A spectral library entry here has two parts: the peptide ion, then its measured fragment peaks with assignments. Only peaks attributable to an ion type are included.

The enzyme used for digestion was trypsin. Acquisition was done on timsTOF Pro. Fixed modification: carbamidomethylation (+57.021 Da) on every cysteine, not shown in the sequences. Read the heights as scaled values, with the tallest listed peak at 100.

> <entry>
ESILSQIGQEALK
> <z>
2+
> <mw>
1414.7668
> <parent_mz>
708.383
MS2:
312.15; 9 <b3-18>
330.17; 24 <b3>
425.24; 5 <b4-18>
435.25; 6 <y8-17^2>
443.24; 4 <b4>
512.26; 5 <b5-18>
645.35; 20 <y6>
758.43; 32 <y7>
771.41; 6 <b7>
869.47; 9 <y8-17>
886.49; 15 <y8>
956.50; 5 <b9>
973.52; 100 <y9>
1086.60; 24 <y10>
//
Reliability: near certain

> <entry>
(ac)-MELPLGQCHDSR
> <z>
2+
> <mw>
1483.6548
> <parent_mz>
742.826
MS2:
262.15; 8 <y2>
303.10; 54 <b2>
416.19; 19 <b3>
486.71; 15 <y8^2>
513.22; 7 <b4>
535.24; 55 <y9^2>
591.78; 9 <y10^2>
656.32; 7 <y11^2>
674.26; 18 <y5>
693.30; 7 <internal PLGQCH>
802.31; 10 <y6>
842.31; 7 <y7-17>
859.34; 36 <y7>
972.44; 7 <y8>
1069.48; 100 <y9>
1182.55; 22 <y10>
1223.52; 6 <b10>
//
Reliability: near certain